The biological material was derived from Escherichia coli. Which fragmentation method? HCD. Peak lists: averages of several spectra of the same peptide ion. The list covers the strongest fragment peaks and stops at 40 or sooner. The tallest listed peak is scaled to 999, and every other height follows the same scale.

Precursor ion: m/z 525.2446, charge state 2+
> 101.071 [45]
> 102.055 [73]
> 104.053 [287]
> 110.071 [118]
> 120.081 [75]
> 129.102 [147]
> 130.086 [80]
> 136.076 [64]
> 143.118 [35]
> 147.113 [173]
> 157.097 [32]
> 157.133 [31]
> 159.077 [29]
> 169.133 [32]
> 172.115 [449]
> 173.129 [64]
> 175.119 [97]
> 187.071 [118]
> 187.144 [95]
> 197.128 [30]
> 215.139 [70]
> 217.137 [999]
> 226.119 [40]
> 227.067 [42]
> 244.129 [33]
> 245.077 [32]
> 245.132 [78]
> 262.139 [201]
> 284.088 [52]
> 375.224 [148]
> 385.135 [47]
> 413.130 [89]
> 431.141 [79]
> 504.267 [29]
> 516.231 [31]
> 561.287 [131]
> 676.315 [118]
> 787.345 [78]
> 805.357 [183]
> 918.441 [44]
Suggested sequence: MIEDGELDK
Est. probability: 99%
Next best: nothing close
Mods: none
Backbone bonds with an ion: 8 of 8
Ion assignments: 102.06 (immonium E) | 104.05 (immonium M) | 129.10 (y1-18) | 130.09 (y1-17) | 147.11 (y1) | 159.08 (GE-28 internal) | 187.07 (GE internal) | 217.14 (a2) | 227.07 (ED-18 internal) | 244.13 (y2-18) | 245.08 (ED internal) | 245.13 (b2) | 262.14 (y2) | 375.22 (y3) | 431.14 (EDGE internal) | 504.27 (y4) | 561.29 (y5) | 676.32 (y6) | 787.35 (y7-18) | 805.36 (y7) | 918.44 (y8)